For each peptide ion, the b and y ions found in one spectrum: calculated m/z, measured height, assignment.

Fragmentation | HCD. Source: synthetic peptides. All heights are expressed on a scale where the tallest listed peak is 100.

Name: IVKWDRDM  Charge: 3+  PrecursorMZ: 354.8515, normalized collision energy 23
150.058 1 y1+
213.160 1 b2+
265.085 1 y2+
361.650 1 y5++
421.186 2 y3+
425.697 40 y6++
457.248 1 b7++
475.232 100 y7++
536.213 6 y4+
722.293 49 y5+
850.388 2 y6+

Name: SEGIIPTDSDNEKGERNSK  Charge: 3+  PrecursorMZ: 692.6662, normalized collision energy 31
147.113 1 y1+
217.082 11 b2+
274.103 21 b3+
348.188 1 y3+
387.187 17 b4+
474.249 1 y8++
500.271 4 b5+
504.289 1 y4+
531.270 1 y9++
632.300 5 y11++
689.813 3 y12++
690.353 3 y6+
740.337 4 y13++
788.864 100 y14++
818.448 2 y7+
845.406 31 y15++
900.431 3 b9+
901.948 1 y16++
921.927 1 b17++
930.458 11 y17++
947.490 1 y8+
1061.533 2 y9+
1176.560 1 y10+
1263.592 1 y11+
1378.619 1 y12+
1479.667 1 y13+
1576.720 2 y14+

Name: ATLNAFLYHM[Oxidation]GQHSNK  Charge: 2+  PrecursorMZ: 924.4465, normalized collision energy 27
147.113 13 y1+
173.092 20 b2+
261.156 32 y2+
348.188 54 y3+
400.219 20 b4+
471.256 53 b5+
485.247 42 y4+
615.788 10 y10++
618.325 23 b6+
670.327 41 y6+
689.322 21 y11++
724.841 21 y12++
731.409 17 b7+
750.856 8 b13++
781.862 36 y13++
794.372 17 b14++
817.362 42 y7+
838.404 46 y14++
851.394 29 b15++
954.421 100 y8+
1031.531 29 b9+
1117.484 93 y9+
1230.568 77 y10+
1363.646 22 b12+
1377.637 44 y11+
1448.674 20 y12+
1500.705 18 b13+

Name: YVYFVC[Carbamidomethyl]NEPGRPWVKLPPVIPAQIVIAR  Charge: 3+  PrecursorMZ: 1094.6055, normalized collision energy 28
175.119 7 y1+
263.139 26 b2+
426.202 21 b3+
434.274 4 y8++
573.271 11 b4+
588.877 4 y11++
637.403 100 y12++
672.339 6 b5+
832.370 2 b6+
834.885 2 b13++
867.541 51 y8+
948.467 2 b15++
980.625 9 y9+
1005.009 23 b16++
1053.535 4 b17++
1075.455 5 b8+
1079.693 5 y10+
1104.181 15 y20++
1168.702 2 y21++
1176.746 24 y11+
1273.799 94 y12+
1305.739 12 y23++
1355.273 6 y24++
1385.631 7 b11+
1386.883 6 y13+
1428.807 3 y25++
1510.339 3 y26++

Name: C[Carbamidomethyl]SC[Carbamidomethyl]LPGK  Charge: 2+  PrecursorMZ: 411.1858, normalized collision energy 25
147.113 26 y1+
204.134 17 y2+
248.070 15 b2+
287.655 3 y5++
301.187 100 y3+
331.171 2 y6++
408.101 20 b3+
414.271 16 y4+
574.302 33 y5+
661.334 30 y6+

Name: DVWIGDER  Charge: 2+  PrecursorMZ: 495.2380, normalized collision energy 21
175.119 2 y1+
215.103 28 b2+
304.162 18 y2+
388.190 91 y6++
401.182 50 b3+
419.188 4 y3+
437.725 1 y7++
476.210 100 y4+
514.266 11 b4+
571.287 1 b5+
589.294 70 y5+
775.373 92 y6+